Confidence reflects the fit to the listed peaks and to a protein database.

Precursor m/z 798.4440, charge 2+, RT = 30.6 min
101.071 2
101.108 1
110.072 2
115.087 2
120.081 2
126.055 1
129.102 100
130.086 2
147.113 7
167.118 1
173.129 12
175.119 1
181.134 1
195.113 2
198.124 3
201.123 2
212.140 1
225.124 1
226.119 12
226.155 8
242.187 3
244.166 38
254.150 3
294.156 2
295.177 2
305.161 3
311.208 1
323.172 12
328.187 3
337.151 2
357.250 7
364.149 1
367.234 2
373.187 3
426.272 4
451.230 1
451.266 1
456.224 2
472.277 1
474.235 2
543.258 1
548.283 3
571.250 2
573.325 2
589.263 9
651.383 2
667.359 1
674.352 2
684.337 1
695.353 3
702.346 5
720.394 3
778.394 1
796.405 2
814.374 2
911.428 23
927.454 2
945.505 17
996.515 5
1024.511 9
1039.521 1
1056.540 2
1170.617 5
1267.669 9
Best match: SLKPPQPQFTDLPK
Reliability: confident
Modifications: none; Precursor error: +1.0 ppm; Explained intensity: 73%; Cleavages seen: 10 of 13; Order not fixed by the main ion series: S1-L2, P5-Q6, P7-Q8
Explained peaks:
  101.07 immonium Q
  101.11 immonium K
  120.08 immonium F
  129.10 y1-H2O
  130.09 y1-NH3
  147.11 y1
  173.13 a2
  201.12 b2
  226.16 y2-H2O
  244.17 y2
  311.21 b3-H2O
  323.17 PPQ internal
  357.25 y3
  364.15 FTD internal
  373.19 PQF internal
  426.27 b4
  451.23 PQPQ internal
  451.27 KPPQ internal
  472.28 y4
  474.24 PQFT internal
  548.28 PPQPQ internal
  573.33 y5
  589.26 PQFTD internal
  651.38 b6
  695.35 PPQPQF internal
  702.35 PQFTDL internal
  720.39 y6
  945.51 y8
  1056.54 y9-NH3
  1170.62 y10
  1267.67 y11

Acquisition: Organism: Homo sapiens. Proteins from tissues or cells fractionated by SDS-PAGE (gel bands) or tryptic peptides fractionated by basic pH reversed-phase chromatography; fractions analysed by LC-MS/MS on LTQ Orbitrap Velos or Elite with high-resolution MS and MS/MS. Experimental condition: clinical group: histologically normal; time: adult; material: monocytes; extract: basic reversed-phase peptide fractionation; method: basic reversed-phase fractionation, LTQ Orbitrap Velos; fraction: 11. Fragmentation technique: HCD.